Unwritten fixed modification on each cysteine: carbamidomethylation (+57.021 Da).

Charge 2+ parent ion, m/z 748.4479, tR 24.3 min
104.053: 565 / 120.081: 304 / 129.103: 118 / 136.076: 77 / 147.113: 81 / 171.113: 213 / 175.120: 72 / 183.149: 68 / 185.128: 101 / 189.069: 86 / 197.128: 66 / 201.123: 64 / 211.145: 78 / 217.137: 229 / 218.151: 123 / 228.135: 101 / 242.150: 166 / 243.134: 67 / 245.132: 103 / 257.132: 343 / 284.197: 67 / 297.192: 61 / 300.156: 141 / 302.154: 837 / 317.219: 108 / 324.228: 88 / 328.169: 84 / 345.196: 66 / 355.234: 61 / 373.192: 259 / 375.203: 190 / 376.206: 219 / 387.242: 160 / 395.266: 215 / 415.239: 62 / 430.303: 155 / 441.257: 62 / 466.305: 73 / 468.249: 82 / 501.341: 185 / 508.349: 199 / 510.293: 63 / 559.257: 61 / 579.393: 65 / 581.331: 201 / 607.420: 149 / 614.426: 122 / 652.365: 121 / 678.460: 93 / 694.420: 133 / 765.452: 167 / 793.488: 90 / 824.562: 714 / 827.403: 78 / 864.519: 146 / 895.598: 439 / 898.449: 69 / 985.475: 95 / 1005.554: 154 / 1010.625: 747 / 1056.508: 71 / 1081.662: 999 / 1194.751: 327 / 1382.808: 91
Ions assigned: 147.113 [y1] | 218.151 [y2] | 317.219 [y3] | 430.303 [y4] | 501.341 [y5] | 614.426 [y6] | 824.562 [y8] | 895.598 [y9] | 1010.625 [y10] | 1081.662 [y11] | 1194.751 [y12] | 1382.808 [y14] | 171.113 [b2] | 302.154 [b3] | 415.239 [b4] | 129.103 [y1-H2O] | 201.123 [y2-NH3] | 387.242 [a4] | 183.149 [int(PI-CO)] | 185.128 [int(LA)] | 189.069 [int(GM)] | 211.145 [int(PI)] | 217.137 [int(ML-CO)] | 245.132 [int(ML)] | 284.197 [int(ALV)] | 300.156 [int(LAD)] | 324.228 [int(PII)] | 355.234 [int(ALVA)] | 373.192 [int(GMLA)] | 395.266 [int(APII)] | 508.349 [int(PIIAL)] | 607.420 [int(PIIALV)] | 104.053 [M immonium]
Call: IGMLADAPIIALVAK
Estimated confidence: 99%
Also possible: none found
PTMs: none | Molecular formula: C69H122N16O18S | Calculated mass: 1494.8844 Da | Explained intensity: 69% | Bonds covered: 13 of 14 | From protein: hydroxymethylpyrimidine kinase (VC_1296, Q9KSG0) | Protein positions: 84-98
Further peaks fit a co-eluting peptide: FGFSASAFGGVEYR/2 at m/z 747.86, with 175.120 [y1] | 827.403 [y7] | 898.449 [y8] | 985.475 [y9] | 1056.508 [y10]

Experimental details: The sample originates from Vibrio cholerae O1 biovar El Tor str. N16961. Sample conditions: strain: N16961; material: membrane fraction; fraction: gel band 10. Enzymatic digestion was performed using trypsin. Measured on Orbitrap Fusion Lumos.